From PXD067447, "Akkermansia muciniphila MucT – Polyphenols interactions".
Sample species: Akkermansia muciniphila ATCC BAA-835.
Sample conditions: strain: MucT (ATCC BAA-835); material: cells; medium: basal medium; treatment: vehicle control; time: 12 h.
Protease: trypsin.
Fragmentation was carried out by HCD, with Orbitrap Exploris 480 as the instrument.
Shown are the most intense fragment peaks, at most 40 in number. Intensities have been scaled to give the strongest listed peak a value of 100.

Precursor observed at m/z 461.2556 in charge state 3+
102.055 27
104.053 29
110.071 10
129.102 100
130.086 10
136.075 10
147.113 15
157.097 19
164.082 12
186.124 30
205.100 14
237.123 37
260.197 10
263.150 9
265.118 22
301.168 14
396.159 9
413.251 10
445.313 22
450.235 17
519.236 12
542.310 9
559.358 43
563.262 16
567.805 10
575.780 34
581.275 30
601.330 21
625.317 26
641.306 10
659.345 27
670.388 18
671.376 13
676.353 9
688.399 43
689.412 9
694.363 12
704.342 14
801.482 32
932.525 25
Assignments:
147.11: y1 +K
260.20: y2 +L
445.31: y4 +GK
559.36: y5 +N
688.40: y6 +E
801.48: y7 +L
932.53: y8 +M
186.12: b2 +GK
450.24: b4 +TY
581.28: b5 +M
694.36: b6 +L
129.10: y1-H2O
130.09: y1-NH3
670.39: y6-H2O
671.38: y6-NH3
563.26: b5-H2O
676.35: b6-H2O
237.12: internal-TY-CO
265.12: internal-TY
396.16: internal-TYM
413.25: internal-NGKL
102.06: Imm-E
104.05: Imm-M
136.08: Imm-Y
Best hit: GKTYMLENGKLK
Conf.: 99%
Modified residues: none
Chemical formula: C61H104N16O18S
Monoisotopic mass: 1380.7435 Da
Precursor mass error: +1.0 ppm
Intensity explained: 70%
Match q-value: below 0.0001
Protein's organism: Akkermansia muciniphila
Stretches of unproven order: G1-K2, T3-Y4, G9-K10